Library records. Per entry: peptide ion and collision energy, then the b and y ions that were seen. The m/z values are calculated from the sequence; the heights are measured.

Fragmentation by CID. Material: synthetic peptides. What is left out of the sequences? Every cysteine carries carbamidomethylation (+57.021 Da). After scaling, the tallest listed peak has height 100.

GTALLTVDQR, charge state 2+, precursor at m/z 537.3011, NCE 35
159.076	1	b2
175.119	2	y1
230.114	4	b3
303.178	17	y2
343.198	17	b4
366.206	1	y6++
418.204	32	y3
422.748	3	y7++
456.282	43	b5
458.267	9	y8++
508.790	1	y9++
517.273	31	y4
557.329	14	b6
618.321	100	y5
656.398	13	b7
731.405	57	y6
771.425	9	b8
844.489	8	y7
899.483	3	b9
915.526	3	y8
1016.573	1	y9

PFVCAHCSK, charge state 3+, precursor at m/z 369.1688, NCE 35
147.113	4	y1
234.145	3	y2
245.128	12	b2
266.121	6	y4++
301.639	2	y5++
344.197	6	b3
381.655	15	y6++
394.175	12	y3
431.189	83	y7++
436.681	3	b7++
480.197	9	b8++
504.228	4	b4
504.723	100	y8++
531.234	7	y4
575.265	1	b5
602.271	12	y5
712.324	1	b6
762.302	9	y6
861.371	1	y7
872.354	1	b7

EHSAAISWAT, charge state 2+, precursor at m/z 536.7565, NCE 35
191.103	4	y2
267.109	1	b2
354.141	1	b3
377.182	4	y3
425.178	1	b4
441.709	11	b8++
464.214	33	y4
472.235	1	y9++
477.227	100	b9++
496.215	3	b5
577.298	2	y5
609.299	51	b6
648.335	1	y6
696.331	7	b7
719.372	1	y7
806.404	1	y8
882.410	19	b8
943.463	1	y9
953.448	15	b9

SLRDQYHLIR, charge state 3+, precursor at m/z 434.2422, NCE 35
144.605	1	y2++
175.119	10	y1
179.116	1	b3++
201.123	16	b2
201.147	16	y3++
269.677	25	y4++
288.203	18	y2
351.208	7	y5++
357.224	4	b3
382.190	4	b6++
401.287	100	y3
415.238	36	y6++
450.720	22	b7++
472.251	31	b4
507.262	14	b8++
538.346	34	y4
550.802	23	y8++
563.804	4	b9++
600.310	17	b5
607.344	5	y9++
701.409	4	y5
763.373	20	b6
829.468	1	y6

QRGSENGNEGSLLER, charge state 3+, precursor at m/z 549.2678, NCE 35
175.119	8	y1
209.126	1	y3++
215.114	1	b4++
279.635	2	b5++
285.167	2	b2
304.162	18	y2
336.657	2	b6++
337.695	2	y6++
342.188	1	b3
365.167	3	b7++
402.217	5	y7++
417.246	43	y3
422.189	20	b8++
429.220	1	b4
459.238	11	y8++
486.710	100	b9++
487.749	12	y9++
515.221	19	b10++
530.330	33	y4
544.770	3	y10++
558.263	9	b5
615.279	13	b12++
617.362	24	y5
652.807	1	y12++
671.821	7	b13++
672.306	15	b6
674.383	88	y6
681.318	6	y13++
729.327	10	b7
736.342	16	b14++
759.369	2	y14++
803.426	21	y7
843.370	5	b8
917.469	3	y8
972.413	1	b9
974.490	2	y9
1029.434	1	b10
1116.466	1	b11
1229.551	1	b12

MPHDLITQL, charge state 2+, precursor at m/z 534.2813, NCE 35
229.101	2	b2
260.160	16	y2
354.181	2	b6++
361.208	54	y3
366.159	4	b3
404.705	4	b7++
420.235	5	y7++
468.734	100	b8++
468.761	100	y8++
474.292	7	y4
481.186	5	b4
587.376	3	y5
594.270	13	b5
702.403	2	y6
707.354	95	b6
808.402	38	b7
839.462	2	y7
936.461	26	b8
936.515	26	y8